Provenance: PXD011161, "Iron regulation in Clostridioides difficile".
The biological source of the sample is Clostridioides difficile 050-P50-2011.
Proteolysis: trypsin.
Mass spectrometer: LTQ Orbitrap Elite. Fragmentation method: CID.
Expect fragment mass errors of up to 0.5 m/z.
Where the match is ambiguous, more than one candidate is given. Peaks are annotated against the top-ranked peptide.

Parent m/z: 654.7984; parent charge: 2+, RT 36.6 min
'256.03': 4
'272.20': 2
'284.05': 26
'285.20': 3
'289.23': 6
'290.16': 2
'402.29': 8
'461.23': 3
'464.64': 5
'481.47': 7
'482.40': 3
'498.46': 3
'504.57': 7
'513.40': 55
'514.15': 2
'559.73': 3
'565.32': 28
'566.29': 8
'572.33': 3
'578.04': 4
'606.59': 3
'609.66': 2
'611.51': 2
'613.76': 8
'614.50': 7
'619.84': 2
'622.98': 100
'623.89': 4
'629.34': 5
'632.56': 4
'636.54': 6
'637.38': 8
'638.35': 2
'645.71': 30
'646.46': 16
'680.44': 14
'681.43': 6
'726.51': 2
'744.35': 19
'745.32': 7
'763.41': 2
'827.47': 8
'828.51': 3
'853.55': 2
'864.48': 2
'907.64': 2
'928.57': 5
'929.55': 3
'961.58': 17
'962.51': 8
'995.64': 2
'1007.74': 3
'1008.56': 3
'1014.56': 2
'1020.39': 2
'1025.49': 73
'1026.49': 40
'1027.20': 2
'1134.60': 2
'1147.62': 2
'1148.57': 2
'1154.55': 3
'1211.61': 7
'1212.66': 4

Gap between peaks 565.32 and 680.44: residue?
gap=115.12; residue=aspartate (D); residue mass=115.03

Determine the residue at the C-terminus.
Arginine (R)

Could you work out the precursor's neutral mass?
Mass (neutral) 1307.582 Da, computed as (m/z − 1.00728) × 2.

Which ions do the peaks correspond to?
y2 +NR (289.23) | y3 +L (402.29) | y4 +Y (565.32) | y5 +D (680.44) | y6 +M[+15.9949] (827.47) | y7 +T (928.57) | y8 +P (1025.49) | y8++ (513.40) | y9 +E (1154.55) | y10 +G (1211.61) | b3 +PGE (284.05) | b6 +PTM[+15.9949] (629.34) | b7 +D (744.35) | b10 +YLN (1134.60) | y8-NH3 (1008.56) | p-H2O++ (645.71) | y4 isotope (566.29) | y5 isotope (681.43) | b7 isotope (745.32) | y6 isotope (828.51) | y7 isotope (929.55) | y8 isotope (1026.49) | y10 isotope (1212.66)

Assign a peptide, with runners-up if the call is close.
PGEPTM[+15.9949]DYLNR
Probability correct: 0.99

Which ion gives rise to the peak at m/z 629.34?
At m/z 629.34 the ion is b6, which denotes the first 6 residues (PGEPTM), charge 1+.